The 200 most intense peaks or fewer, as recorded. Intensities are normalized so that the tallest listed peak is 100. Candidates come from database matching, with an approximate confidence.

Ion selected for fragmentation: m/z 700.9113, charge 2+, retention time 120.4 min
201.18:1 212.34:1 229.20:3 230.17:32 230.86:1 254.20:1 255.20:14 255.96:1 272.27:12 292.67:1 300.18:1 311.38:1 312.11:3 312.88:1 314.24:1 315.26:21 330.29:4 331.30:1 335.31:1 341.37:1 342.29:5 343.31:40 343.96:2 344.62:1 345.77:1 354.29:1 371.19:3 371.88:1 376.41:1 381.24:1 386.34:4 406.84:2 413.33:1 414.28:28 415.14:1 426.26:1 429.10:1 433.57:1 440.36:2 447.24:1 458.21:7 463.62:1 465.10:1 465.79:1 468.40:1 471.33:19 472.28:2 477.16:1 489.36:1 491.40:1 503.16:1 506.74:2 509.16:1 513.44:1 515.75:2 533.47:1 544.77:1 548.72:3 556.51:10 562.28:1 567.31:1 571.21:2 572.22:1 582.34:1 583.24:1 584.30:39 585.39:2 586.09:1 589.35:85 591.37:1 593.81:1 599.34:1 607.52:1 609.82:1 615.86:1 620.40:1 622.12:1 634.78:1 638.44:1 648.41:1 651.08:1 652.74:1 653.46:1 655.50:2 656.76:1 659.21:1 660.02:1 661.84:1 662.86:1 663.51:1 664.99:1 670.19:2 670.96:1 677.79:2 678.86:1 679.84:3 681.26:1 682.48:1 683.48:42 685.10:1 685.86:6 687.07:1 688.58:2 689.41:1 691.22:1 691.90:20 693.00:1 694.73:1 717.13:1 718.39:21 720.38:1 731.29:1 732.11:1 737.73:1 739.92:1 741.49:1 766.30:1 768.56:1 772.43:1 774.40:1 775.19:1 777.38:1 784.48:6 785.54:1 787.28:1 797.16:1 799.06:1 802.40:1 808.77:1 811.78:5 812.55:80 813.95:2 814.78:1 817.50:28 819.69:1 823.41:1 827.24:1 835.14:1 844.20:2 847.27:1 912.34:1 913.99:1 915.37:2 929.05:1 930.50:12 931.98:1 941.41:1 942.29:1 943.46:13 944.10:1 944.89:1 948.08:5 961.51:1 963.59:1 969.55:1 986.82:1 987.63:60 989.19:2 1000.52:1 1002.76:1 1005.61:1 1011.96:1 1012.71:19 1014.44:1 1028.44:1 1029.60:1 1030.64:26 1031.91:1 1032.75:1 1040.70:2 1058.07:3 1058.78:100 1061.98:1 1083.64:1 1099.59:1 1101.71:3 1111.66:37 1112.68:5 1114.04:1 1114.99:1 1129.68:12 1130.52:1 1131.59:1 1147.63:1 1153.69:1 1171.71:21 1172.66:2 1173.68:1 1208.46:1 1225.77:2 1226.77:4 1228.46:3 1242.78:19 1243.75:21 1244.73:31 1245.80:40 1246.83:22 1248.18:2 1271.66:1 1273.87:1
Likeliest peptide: (+229.16)-LAGLVEMSVPR
ID confidence: 0.99
PTMs: a TMT 6/10/11-plex tag on the N-terminus; Formula: C59[13C]4H110N15[15N]O17S; Precursor error: +1.5 ppm; Matched intensity: 68%; Backbone bonds with an ion: 10 of 10; Organism: Paratrimastix pyriformis; Precursor neutral mass: 1399.808 Da; Residues whose order the peaks leave open: none
Labelled peaks: 255.20 y2-NH3, 272.27 y2, 315.26 a1, 343.31 b1, 371.19 y3, 386.34 a2, 414.28 b2, 415.14 b2 M+1, 440.36 y4-H2O, 458.21 y4, 471.33 b3, 472.28 b3 M+1, 556.51 a4, 584.30 b4, 585.39 b4 M+1, 589.35 y5, 655.50 a5, 683.48 b5, 691.90 prec-H2O^2, 718.39 y6, 784.48 a6, 812.55 b6, 817.50 y7, 930.50 y8, 943.46 b7, 987.63 y9, 1012.71 b8-H2O, 1030.64 b8, 1058.78 y10, 1101.71 a9, 1111.66 b9-H2O, 1129.68 b9, 1130.52 b9 M+1, 1226.77 b10

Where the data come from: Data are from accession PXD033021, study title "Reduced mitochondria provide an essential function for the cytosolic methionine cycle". Species sampled: Paratrimastix pyriformis. The sample: material: cells; tmt channels: differential centrifugation subcellular fractions (LOPIT). Proteins were proteolysed with trypsin. The peptide ions were fragmented by CID; the mass spectrometer was Orbitrap Fusion. MS2 resolution: low (0.5 m/z tolerance).